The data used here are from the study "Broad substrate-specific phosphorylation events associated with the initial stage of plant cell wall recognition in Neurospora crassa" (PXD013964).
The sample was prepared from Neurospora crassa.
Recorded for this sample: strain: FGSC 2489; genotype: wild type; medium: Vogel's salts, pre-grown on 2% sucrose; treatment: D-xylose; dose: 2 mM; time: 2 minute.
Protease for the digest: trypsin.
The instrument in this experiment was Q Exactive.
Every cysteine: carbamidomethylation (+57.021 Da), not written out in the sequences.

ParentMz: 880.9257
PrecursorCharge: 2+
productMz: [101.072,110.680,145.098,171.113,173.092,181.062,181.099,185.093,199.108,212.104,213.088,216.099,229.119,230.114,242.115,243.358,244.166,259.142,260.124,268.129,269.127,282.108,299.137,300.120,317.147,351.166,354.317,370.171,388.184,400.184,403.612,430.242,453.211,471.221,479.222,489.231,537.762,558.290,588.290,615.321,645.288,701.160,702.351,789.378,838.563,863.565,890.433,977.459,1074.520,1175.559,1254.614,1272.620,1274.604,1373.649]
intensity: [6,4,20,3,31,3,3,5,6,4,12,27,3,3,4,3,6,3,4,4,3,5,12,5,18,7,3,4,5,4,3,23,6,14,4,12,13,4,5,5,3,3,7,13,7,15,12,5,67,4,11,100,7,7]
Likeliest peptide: TASQTPTPSTSSGGAPASR, probability 99%
Elemental formula: C70H117N23O30
Precursor mass error: +1.8 ppm
Explained intensity: 80%
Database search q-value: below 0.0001
From protein: non-specific serine/threonine protein kinase (stk-10, V5IQP2)
Position in protein: 141-159
Protein's organism: Neurospora crassa
Measured neutral mass: 1759.837 Da
Order not shown by the fragments: T1-A2, G14-A15, P16-R19
Peaks accounted for: 101.072 is Q immonium, 145.098 is a2, 171.113 is internal TP-CO, 173.092 is b2, 181.099 is internal TP-H2O, 185.093 is internal PS, 199.108 is internal TP, 212.104 is internal QT-H2O, 216.099 is internal SQ, 230.114 is internal QT, 242.115 is b3-H2O, 260.124 is b3, 299.137 is internal SQT-H2O, 317.147 is internal SQT, 370.171 is b4-H2O, 388.184 is b4, 430.242 is y4, 471.221 is b5-H2O, 489.231 is b5, 537.762 is y12++, 558.290 is y6, 588.290 is y13++, 615.321 is y7, 702.351 is y8, 789.378 is y9, 890.433 is y10, 977.459 is y11, 1074.520 is y12, 1175.559 is y13, 1254.614 is y14-H2O, 1272.620 is y14, 1373.649 is y15